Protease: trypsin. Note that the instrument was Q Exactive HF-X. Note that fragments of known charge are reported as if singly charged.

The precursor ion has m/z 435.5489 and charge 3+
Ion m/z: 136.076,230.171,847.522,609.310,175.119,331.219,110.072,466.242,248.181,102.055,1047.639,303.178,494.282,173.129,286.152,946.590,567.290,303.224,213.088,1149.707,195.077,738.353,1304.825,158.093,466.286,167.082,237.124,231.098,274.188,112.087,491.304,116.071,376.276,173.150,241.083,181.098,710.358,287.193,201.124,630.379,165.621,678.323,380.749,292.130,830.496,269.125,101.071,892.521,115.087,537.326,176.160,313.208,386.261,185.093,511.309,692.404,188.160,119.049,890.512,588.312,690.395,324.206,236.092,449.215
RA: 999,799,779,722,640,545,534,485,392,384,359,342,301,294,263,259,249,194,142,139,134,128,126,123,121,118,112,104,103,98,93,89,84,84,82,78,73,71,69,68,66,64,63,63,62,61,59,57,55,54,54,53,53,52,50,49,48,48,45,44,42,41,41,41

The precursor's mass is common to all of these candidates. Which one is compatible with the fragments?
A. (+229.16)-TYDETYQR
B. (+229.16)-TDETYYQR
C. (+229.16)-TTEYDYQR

Final answer: A, (+229.16)-TYDETYQR. Counting the matched b and y ions gives 8 for A, 4 for B and 4 for C.

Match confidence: 99%
Labelled peaks: imm Q (101.07) | imm E (102.06) | imm R-NH3 (112.09) | imm Y (136.08) | y1-NH3 (158.09) | y1 (175.12) | int ET-H2O (213.09) | intact tag (230.17) | int ET (231.10) | y2-NH3 (286.15) | int YQ (292.13) | y2 (303.18) | a1 (303.22) | b1 (331.22) | y3-NH3 (449.22) | y3 (466.24) | a2 (466.29) | b2 (494.28) | y4 (567.29) | b3 (609.31) | y5-H2O (678.32) | a4 (710.36) | b4 (738.35)